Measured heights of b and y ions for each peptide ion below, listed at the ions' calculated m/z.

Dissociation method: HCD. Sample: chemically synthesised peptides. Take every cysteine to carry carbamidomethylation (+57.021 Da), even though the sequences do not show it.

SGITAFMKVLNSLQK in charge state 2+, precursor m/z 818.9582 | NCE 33
(145.061, 41) b2, (147.113, 455) y1, (258.145, 1000) b3, (275.171, 502) y2, (359.193, 460) b4,
(388.255, 172) y3, (430.230, 431) b5, (465.293, 49) y8++, (475.287, 291) y4, (524.797, 20) b10++,
(530.813, 89) y9++, (577.298, 363) b6, (581.818, 21) b11++, (589.330, 475) y5, (604.347, 257) y10++,
(625.334, 74) b12++, (639.866, 243) y11++, (681.876, 70) b13++, (690.389, 723) y12++, (702.414, 634) y6,
(708.339, 187) b7, (746.931, 149) y13++, (775.442, 88) y14++, (801.483, 740) y7, (836.433, 91) b8,
(929.578, 751) y8, (935.502, 396) b9, (1048.586, 261) b10, (1060.618, 824) y9, (1162.629, 97) b11,
(1207.687, 812) y10, (1249.661, 119) b12, (1278.724, 392) y11, (1362.745, 140) b13, (1379.771, 342) y12,
(1490.804, 56) b14

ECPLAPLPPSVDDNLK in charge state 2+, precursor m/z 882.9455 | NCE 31
(147.113, 43) y1, (290.081, 195) b2, (444.227, 40) y8++, (489.267, 34) y4, (492.753, 182) y9++,
(500.217, 103) b4, (571.254, 124) b5, (604.294, 35) y5, (790.394, 45) y7, (887.447, 91) y8,
(984.500, 1000) y9, (1194.636, 620) y11, (1265.674, 94) y12, (1475.810, 50) y14

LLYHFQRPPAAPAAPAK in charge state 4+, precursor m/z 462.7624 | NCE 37
(147.113, 430) y1, (158.105, 50) y3++, (193.624, 6) y4++, (218.150, 299) y2, (227.175, 130) b2,
(277.668, 228) y6++, (315.203, 1000) y3, (352.531, 16) b8+++, (386.240, 236) y4, (390.239, 10) b3,
(432.240, 92) b11+++, (445.758, 16) y10++, (457.277, 181) y5, (479.767, 62) b7++, (486.937, 176) y14+++,
(523.809, 29) y11++, (527.298, 52) b4, (528.293, 131) b8++, (541.291, 26) y15+++, (554.330, 209) y6,
(576.819, 42) b9++, (578.986, 8) y16+++, (587.838, 70) y12++, (612.338, 205) b10++, (625.367, 30) y7,
(647.856, 226) b11++, (661.372, 264) y13++, (674.366, 32) b5, (696.383, 26) b12++, (696.404, 26) y8,
(729.902, 39) y14++, (731.901, 29) b13++, (767.420, 9) b14++, (793.457, 9) y9, (802.425, 14) b6,
(811.434, 15) y15++, (890.509, 49) y10, (958.526, 33) b7, (1294.705, 13) b11